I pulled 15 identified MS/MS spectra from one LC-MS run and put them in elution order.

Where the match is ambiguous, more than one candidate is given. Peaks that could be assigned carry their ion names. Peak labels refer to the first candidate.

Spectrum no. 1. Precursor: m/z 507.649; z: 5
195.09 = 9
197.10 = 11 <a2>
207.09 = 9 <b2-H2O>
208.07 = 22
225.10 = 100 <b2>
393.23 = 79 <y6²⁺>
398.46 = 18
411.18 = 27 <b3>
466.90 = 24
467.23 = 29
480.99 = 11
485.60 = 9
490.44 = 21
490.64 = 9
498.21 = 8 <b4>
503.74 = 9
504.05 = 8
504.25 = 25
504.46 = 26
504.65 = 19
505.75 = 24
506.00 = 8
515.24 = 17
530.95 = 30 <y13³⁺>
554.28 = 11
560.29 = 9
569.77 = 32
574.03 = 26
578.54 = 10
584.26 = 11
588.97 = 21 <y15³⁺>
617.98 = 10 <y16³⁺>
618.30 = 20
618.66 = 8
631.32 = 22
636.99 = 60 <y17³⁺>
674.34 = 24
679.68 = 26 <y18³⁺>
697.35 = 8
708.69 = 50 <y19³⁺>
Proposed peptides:
  SHWSQGSSSHASRPQEPRNRSR	0.90

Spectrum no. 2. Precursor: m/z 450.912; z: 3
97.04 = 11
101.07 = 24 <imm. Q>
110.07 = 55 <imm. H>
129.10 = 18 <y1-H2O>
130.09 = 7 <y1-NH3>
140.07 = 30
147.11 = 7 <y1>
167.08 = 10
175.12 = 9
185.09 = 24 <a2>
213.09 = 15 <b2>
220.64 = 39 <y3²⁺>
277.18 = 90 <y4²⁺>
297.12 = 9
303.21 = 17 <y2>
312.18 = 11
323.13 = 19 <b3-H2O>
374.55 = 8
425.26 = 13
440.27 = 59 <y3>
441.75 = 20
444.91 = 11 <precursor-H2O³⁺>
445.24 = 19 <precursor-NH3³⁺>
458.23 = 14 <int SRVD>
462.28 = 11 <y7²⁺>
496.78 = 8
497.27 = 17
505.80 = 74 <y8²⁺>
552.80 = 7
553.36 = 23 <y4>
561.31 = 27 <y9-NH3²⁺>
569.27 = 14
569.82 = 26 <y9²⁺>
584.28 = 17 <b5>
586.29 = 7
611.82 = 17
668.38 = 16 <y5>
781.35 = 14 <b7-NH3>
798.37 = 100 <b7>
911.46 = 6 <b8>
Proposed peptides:
  (-17.03)-QTQSRVDIHRK	0.99

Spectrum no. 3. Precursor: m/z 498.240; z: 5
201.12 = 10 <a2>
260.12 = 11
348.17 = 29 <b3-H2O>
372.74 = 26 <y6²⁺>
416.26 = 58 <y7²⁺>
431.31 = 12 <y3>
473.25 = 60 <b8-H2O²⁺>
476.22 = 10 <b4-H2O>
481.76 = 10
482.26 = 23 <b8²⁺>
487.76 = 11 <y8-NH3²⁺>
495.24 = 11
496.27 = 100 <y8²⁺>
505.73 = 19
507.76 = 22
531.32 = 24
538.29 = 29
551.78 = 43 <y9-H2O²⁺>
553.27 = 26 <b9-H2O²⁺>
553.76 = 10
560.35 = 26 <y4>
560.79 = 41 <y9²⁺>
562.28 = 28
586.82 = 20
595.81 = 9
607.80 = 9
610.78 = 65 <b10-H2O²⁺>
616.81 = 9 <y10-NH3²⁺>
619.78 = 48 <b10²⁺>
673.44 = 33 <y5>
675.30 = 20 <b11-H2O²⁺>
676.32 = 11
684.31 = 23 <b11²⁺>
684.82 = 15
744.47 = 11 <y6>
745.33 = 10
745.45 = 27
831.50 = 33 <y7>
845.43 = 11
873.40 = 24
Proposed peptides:
  EVHQARLEC(+57.02)DEEC(+57.02)SALERKK	0.99

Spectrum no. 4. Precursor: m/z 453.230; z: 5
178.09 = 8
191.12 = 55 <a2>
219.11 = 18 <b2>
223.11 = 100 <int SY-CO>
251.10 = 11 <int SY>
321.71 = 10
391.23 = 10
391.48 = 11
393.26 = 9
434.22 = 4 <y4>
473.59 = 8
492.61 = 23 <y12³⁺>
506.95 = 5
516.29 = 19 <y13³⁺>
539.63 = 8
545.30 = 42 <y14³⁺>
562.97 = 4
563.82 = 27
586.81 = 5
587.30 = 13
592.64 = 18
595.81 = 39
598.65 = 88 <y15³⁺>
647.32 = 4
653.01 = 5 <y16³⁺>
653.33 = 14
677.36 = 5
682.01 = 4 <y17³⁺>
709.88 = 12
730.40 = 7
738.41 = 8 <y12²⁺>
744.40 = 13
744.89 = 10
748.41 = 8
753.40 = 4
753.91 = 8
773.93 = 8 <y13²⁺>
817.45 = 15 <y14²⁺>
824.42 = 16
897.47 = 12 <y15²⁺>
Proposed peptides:
  AFSYC(+57.02)SALIRHQRTHTGEK	0.90

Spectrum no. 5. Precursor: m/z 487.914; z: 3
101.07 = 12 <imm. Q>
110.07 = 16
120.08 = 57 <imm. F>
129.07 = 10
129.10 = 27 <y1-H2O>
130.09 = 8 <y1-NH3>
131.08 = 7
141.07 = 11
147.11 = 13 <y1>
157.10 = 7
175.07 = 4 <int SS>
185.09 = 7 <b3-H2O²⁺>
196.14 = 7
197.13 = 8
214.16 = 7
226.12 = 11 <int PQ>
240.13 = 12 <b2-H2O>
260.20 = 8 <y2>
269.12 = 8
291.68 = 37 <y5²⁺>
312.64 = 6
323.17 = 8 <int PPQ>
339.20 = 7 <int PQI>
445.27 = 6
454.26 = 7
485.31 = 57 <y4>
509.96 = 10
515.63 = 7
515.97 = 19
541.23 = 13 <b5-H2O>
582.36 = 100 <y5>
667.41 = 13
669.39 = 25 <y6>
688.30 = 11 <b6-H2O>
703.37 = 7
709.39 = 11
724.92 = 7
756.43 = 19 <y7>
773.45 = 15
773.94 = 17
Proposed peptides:
  EKEN(+0.98)GFSSPPQIK	0.99

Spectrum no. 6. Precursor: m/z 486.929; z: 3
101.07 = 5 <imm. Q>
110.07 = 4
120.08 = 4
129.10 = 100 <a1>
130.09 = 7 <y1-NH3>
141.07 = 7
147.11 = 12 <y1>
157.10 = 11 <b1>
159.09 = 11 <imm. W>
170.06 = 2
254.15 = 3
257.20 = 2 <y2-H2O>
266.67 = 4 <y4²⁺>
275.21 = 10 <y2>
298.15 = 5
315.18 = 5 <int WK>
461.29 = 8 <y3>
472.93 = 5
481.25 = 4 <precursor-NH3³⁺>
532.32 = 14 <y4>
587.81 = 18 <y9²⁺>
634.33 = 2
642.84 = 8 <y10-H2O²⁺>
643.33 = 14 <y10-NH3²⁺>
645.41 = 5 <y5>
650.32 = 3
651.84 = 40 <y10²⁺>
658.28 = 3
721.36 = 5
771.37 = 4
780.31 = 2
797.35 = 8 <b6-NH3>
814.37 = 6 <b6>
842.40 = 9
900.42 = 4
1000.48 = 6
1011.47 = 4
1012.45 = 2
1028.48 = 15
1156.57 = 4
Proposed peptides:
  (+43.01)-IQERDELAWKK	0.99

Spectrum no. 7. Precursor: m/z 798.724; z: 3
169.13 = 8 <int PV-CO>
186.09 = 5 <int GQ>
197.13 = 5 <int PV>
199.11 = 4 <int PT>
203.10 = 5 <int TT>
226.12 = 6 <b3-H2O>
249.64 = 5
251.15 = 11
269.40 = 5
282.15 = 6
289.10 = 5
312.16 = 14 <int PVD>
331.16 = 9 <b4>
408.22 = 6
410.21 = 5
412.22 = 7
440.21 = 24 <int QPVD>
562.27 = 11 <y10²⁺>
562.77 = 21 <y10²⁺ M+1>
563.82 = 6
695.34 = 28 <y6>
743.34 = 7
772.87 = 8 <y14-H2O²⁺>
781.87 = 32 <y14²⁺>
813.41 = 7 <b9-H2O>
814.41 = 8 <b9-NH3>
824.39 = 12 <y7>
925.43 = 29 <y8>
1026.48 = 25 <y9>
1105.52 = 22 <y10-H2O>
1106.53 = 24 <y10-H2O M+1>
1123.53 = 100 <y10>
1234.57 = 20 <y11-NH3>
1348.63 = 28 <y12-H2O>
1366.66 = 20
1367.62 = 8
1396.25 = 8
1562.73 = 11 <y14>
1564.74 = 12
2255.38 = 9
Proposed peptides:
  GSVSLTTGQPVDQPTTESC(+57.02)STLK selected as M+1	0.90

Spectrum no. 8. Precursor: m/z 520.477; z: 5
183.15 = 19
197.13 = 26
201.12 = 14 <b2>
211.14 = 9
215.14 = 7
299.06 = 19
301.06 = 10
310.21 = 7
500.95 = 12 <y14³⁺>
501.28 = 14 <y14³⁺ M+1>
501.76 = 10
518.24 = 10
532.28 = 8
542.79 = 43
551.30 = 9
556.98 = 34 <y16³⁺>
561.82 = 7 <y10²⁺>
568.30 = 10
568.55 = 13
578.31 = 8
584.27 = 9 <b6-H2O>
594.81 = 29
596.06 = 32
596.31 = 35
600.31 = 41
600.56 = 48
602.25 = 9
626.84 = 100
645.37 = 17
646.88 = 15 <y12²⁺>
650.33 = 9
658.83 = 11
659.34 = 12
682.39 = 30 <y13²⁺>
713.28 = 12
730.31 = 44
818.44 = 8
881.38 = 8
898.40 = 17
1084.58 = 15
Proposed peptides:
  SLQDASRGDPAHAGLAELGHRLAQK	0.90
Another precursor seems to contribute: VPIPAPNEVLNDRK, charge 3, m/z 521.30; its peaks: 197.13 b2 | 310.21 b3 | 532.28 y4 | 645.37 y5 | 818.44 b8 | 1084.58 y9

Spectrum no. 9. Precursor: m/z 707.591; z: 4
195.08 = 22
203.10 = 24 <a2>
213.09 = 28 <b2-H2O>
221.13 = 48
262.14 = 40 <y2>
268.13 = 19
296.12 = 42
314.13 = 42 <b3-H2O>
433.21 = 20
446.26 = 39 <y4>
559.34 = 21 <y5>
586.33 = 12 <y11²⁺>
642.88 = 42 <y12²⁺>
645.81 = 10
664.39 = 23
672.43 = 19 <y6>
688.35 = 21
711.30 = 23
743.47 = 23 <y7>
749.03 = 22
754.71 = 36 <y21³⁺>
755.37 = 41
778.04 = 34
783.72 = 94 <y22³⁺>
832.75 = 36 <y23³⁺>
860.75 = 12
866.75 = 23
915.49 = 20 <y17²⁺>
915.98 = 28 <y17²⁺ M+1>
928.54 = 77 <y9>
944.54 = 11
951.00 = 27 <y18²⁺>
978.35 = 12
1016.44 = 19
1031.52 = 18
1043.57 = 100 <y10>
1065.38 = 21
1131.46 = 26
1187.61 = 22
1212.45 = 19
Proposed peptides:
  ETTFSSNC(+57.02)AGC(+57.02)GRDIKN(+0.98)GQALLALDK	0.98

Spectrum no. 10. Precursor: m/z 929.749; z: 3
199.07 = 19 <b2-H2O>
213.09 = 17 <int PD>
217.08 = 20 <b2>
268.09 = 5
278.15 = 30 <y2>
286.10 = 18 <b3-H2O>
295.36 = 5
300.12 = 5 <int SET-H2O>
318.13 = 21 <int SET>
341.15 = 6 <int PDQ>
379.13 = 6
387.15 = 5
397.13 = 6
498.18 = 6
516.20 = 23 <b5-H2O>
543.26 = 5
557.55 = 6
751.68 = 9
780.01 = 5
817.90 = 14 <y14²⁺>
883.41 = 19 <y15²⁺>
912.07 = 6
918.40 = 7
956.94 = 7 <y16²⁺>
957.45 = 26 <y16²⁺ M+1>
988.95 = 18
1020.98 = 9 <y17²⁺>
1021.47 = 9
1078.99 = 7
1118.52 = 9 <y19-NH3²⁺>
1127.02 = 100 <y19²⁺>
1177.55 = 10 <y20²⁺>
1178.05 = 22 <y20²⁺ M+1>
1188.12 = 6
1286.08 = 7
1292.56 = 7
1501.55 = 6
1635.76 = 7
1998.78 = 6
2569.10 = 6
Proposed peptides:
  ESSETPDQFMTADETRNLQNVDMK selected as M+1	0.90

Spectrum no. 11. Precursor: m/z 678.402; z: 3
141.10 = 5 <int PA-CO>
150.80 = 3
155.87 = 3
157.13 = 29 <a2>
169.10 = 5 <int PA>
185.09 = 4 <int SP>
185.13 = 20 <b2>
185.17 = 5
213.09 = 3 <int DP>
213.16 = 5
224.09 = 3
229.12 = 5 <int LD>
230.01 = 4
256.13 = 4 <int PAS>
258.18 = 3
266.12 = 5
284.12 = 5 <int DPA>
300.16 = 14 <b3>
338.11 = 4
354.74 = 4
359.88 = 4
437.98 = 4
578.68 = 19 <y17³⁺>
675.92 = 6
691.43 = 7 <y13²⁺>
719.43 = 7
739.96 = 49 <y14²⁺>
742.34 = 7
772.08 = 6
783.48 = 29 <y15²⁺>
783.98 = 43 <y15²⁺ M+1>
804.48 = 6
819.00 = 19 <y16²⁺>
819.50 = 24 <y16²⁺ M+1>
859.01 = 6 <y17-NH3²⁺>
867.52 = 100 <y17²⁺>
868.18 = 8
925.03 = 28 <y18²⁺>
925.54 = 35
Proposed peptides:
  ALDPASPLGLALAARERALK	0.90

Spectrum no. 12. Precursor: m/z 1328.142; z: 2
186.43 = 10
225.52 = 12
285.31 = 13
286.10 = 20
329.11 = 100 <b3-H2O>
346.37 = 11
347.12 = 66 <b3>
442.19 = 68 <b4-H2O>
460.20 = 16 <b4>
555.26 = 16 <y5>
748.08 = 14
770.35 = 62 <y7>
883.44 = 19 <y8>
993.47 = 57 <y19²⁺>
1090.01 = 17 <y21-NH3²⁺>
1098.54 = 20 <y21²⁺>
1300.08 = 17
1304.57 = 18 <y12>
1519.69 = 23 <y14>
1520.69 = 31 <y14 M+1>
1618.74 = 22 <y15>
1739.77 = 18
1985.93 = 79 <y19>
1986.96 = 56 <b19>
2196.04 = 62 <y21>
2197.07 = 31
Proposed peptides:
  (+43.01)-SDTIPIPNGVVTNNSGYITNGYMGK	0.90

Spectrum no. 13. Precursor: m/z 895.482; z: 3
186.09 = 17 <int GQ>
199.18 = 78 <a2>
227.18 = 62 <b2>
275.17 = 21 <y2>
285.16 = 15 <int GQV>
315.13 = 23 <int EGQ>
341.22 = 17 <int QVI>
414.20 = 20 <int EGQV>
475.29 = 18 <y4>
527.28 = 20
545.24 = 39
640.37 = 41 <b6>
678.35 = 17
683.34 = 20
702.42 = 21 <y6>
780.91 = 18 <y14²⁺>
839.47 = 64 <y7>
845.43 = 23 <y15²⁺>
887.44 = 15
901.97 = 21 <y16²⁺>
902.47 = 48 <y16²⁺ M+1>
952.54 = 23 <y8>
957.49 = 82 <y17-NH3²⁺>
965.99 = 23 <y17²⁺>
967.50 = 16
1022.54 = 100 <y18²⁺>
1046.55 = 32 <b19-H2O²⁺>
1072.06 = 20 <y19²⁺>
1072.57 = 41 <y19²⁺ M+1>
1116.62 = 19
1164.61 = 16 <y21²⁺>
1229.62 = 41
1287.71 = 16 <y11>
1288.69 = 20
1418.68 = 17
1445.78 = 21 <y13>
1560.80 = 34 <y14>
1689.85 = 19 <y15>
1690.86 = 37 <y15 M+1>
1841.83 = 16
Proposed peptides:
  LLEGQVIQLEDGTTAYIHQVTVQK selected as M+1	0.90

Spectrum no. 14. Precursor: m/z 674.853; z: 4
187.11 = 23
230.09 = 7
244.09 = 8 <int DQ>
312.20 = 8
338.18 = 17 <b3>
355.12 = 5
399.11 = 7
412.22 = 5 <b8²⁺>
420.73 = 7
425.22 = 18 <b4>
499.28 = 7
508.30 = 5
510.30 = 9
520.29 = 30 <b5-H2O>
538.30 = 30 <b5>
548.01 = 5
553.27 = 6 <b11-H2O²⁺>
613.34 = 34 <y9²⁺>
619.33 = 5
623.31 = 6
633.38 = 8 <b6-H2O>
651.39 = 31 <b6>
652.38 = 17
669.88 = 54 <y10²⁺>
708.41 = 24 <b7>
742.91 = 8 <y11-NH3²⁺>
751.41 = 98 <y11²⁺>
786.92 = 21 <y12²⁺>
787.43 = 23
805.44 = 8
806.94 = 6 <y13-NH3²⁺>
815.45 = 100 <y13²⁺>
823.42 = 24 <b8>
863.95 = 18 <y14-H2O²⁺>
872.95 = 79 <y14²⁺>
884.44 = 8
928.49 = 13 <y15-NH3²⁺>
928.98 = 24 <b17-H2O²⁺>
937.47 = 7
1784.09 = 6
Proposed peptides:
  SLHSLLGDQDGAYLFRTFLEREK selected as M+1	0.85
  anything else	0.15

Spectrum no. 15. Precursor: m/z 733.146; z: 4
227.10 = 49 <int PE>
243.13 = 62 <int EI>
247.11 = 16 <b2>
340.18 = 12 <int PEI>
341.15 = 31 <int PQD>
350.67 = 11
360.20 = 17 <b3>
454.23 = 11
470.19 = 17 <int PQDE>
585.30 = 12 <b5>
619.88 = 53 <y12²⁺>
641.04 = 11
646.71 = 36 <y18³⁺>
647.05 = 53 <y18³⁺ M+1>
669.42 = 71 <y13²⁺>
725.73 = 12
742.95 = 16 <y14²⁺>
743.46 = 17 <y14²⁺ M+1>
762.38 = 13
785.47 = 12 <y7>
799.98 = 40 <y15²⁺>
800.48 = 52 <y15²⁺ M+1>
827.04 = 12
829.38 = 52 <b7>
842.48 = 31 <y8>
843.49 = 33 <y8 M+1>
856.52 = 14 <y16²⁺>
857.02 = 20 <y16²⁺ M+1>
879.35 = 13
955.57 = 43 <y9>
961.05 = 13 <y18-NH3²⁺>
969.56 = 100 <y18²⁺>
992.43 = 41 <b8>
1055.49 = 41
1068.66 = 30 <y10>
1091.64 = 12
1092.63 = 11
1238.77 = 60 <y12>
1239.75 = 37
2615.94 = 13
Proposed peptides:
  VM(+15.99)IPQDEYPEINFVGLLIGPRGNTLK	0.99

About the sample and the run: The sample was obtained from Homo sapiens. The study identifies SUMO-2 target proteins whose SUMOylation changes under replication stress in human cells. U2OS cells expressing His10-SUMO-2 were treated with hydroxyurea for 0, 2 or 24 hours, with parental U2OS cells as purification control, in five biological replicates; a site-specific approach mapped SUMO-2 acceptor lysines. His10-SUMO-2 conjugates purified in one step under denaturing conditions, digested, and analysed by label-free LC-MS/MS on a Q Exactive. The digesting enzyme was trypsin. Which fragmentation method? HCD.